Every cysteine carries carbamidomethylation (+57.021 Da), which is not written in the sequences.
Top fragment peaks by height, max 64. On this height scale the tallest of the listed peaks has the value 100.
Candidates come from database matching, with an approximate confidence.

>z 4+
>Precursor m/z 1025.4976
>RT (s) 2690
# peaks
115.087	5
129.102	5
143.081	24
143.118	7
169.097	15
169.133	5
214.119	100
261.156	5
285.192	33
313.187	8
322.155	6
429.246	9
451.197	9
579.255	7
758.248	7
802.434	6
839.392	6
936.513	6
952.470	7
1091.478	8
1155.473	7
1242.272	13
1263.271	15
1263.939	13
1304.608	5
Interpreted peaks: 214.119 is b3, 285.192 is a4, 143.081 is b2, 313.187 is b4, 952.470 is y8, 839.392 is y7, 261.156 is y2, 129.102 is y1-H2O, 115.087 is a2
Match: AAAVPVEFQEHHLSEVQNM(ox)ASEEKLEQVLSSM(ox)KENK
Assignment confidence: toss-up
Precursor neutral mass: 4097.961 Da

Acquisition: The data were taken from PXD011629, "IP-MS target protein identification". Digest: trypsin. For these spectra the fragmentation method was HCD.